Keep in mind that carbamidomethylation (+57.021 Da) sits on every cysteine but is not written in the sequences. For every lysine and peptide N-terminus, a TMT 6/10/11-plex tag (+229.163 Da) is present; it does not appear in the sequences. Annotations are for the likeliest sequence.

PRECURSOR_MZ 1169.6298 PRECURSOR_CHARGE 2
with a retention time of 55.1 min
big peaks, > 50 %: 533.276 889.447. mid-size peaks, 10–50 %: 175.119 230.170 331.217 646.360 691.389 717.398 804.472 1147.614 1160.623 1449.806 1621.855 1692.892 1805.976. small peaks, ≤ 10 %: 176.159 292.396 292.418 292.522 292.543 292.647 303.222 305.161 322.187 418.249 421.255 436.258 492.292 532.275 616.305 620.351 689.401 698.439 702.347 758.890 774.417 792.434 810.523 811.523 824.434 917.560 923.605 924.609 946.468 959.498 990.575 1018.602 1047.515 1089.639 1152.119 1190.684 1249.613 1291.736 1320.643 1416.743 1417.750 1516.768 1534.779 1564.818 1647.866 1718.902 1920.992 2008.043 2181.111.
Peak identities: [(175.119, "y1"), (322.187, "y2"), (421.255, "y3"), (492.292, "y4"), (620.351, "y5"), (691.389, "y6"), (804.472, "y7"), (917.560, "y8"), (1018.602, "y9"), (1089.639, "y10"), (1190.684, "y11"), (1291.736, "y12"), (1449.806, "y14"), (1621.855, "y16"), (1692.892, "y17"), (1805.976, "y18"), (1920.992, "y19"), (2008.043, "y20"), (331.217, "b1"), (418.249, "b2"), (533.276, "b3"), (646.360, "b4"), (717.398, "b5"), (774.417, "b6"), (889.447, "b7"), (946.468, "b8"), (1047.515, "b9"), (1249.613, "b11"), (1320.643, "b12"), (1534.779, "b14"), (1647.866, "b15"), (1718.902, "b16"), (305.161, "y2-NH3"), (1516.768, "b14-H2O"), (303.222, "a1"), (689.401, "a5"), (1160.623, "precursor-H2O++"), (230.170, "intact tag")]
Proposed peptide: TSDIAGDGTTTATILAQAVFR
Match confidence: very high
Mods: only the fixed ones
Monoisotopic mass: 2337.2379 Da
Precursor error: +3.1 ppm
Explained intensity: 82%
Bond coverage: 20 of 20
Taxon: Oceanidesulfovibrio marinus

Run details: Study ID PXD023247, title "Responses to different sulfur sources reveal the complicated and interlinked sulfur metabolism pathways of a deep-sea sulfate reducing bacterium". Species: Oceanidesulfovibrio marinus. Sample conditions: run type: fraction series; strain: CS1; material: cells. Protein digestion was performed with trypsin. Recorded with HCD fragmentation (instrument: Q Exactive Plus).